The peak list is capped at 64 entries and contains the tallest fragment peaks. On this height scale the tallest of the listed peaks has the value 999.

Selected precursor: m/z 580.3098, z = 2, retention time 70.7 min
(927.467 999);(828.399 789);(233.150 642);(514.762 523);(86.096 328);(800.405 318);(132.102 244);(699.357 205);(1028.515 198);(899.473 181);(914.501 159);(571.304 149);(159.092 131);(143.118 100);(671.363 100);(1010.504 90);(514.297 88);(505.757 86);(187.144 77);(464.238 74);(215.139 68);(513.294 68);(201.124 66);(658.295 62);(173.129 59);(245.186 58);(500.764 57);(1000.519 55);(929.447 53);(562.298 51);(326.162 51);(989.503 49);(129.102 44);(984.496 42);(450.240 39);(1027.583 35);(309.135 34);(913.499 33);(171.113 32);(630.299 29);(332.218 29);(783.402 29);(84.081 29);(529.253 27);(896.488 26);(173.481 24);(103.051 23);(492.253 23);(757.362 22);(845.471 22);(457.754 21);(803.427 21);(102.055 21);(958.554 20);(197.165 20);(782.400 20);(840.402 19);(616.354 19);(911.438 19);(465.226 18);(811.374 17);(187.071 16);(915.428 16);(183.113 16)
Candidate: GLWRGEEVTL [99%]
Calculated monoisotopic mass: 1158.6033 Da
Precursor mass error: +1.5 ppm
Explained intensity: 82%
Cleavages seen: 7 of 9
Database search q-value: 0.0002
Measured neutral mass: 1158.605 Da
Annotated peaks: 927.467 (b8) | 828.399 (b7) | 233.150 (y2) | 514.762 (b9++) | 86.096 (imm L/I) | 800.405 (a7) | 132.102 (y1) | 699.357 (b6) | 1028.515 (b9) | 899.473 (a8) | 571.304 (parent-H2O++) | 159.092 (imm W) | 143.118 (a2) | 671.363 (a6) | 1010.504 (b9-H2O) | 505.757 (b9-H2O++) | 464.238 (b8++) | 215.139 (y2-H2O) | 513.294 (b4) | 201.124 (int. VT) | 173.129 (int. VT-CO) | 1000.519 (a9) | 989.503 (y8) | 171.113 (b2) | 332.218 (y3) | 529.253 (int. WRGE) | 803.427 (y7) | 102.055 (imm E) | 811.374 (b7-NH3) | 187.071 (int. GE) | 183.113 (int. VT-H2O)

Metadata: Sample species: Homo sapiens. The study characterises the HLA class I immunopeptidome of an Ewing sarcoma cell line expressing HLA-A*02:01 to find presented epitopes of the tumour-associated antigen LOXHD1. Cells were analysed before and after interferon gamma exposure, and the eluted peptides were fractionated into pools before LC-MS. Sample conditions: run type: fraction series; strain: SK-N-MC expressing HLA-A*02:01; material: cells; health: Ewing sarcoma; treatment: interferon gamma; dose: 100 IU/mL; time: 24 h; extract: HLA class I peptides (bb7.2 immunoprecipitation); fraction: 4. Digestion: none; peptides measured without protease treatment. Note that the data were acquired on Orbitrap Fusion with HCD fragmentation.